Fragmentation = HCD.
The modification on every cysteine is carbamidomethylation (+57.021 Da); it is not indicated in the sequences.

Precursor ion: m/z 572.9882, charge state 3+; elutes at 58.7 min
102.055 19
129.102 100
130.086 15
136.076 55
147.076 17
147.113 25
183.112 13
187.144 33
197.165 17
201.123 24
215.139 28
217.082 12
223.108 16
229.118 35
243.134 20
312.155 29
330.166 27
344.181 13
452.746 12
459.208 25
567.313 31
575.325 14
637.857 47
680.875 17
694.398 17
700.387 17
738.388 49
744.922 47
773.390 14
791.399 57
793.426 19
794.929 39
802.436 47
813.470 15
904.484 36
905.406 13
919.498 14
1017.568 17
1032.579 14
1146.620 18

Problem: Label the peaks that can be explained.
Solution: 147.113 (y1); 575.325 (y5); 791.399 (y7); 904.484 (y8); 452.746 (y8^2); 1017.568 (y9); 1146.620 (y10); 680.875 (y12^2); 738.388 (y13^2); 794.929 (y14^2); 700.387 (b6); 813.470 (b7); 129.102 (y1-H2O); 130.086 (y1-NH3); 773.390 (y7-H2O); 567.313 (p-NH3^3); 312.155 (internal IDT-H2O); 330.166 (internal IDT); 344.181 (internal TIE); 459.208 (internal DTIE); 102.055 (imm(E))

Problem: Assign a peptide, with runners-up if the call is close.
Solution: KIDTIEIITDRQSGK - near certain

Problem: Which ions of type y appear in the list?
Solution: y1, y5, y7, y8, y9, y10, y12, y13 and y14.

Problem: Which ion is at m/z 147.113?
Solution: It is y1 at m/z 147.113: the last residue (K), charge 1+.

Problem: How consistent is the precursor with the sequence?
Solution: The theoretical m/z is 572.9879, which gives an error of +0.6 ppm.

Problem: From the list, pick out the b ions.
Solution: b6 and b7.